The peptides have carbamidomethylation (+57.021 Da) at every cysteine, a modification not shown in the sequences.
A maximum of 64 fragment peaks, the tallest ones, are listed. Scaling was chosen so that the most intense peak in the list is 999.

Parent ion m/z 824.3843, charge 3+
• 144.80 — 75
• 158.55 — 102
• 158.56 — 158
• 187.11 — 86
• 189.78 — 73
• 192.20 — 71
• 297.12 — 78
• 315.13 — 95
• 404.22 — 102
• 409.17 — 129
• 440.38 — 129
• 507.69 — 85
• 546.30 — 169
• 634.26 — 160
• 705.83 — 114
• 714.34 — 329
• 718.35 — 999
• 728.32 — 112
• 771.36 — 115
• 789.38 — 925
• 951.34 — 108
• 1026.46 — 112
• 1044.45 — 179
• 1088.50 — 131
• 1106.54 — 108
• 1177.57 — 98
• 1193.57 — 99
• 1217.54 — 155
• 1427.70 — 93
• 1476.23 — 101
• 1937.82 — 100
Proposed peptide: EGQLNGETNTPIEGNQAGDAAASAR
Match confidence: probable
Modifications: none | Explained intensity: 69% | Cleavages seen: 9 of 24 | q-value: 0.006 | Termini: one end was not made by the enzyme | Order not fixed by the main ion series: E1-Q3, L4-E7, T8-T10, P11-I12, G14-Q16, G18-D19, A22-R25
Fragment ions:
b3-H2O	297.12
b3	315.13
y4	404.22
y6	546.30
y15-NH3++	705.83
y15++	714.34
y8	718.35
b7	728.32
y9-H2O	771.36
y9	789.38
b10-H2O	1026.46
b10	1044.45
y12	1088.50
y13	1217.54
y15	1427.70

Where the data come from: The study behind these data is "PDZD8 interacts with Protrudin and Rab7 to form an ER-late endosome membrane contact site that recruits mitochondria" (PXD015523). Biological source: Homo sapiens. Sample conditions: strain: HCT116; material: cells; treatment: DSP crosslinking; extract: immunoprecipitation, on-bead tryptic digest. The proteins were cleaved with trypsin. Acquired on Q Exactive Plus. Processing: isotope clusters collapsed and converted to charge 1; other peaks left as measured.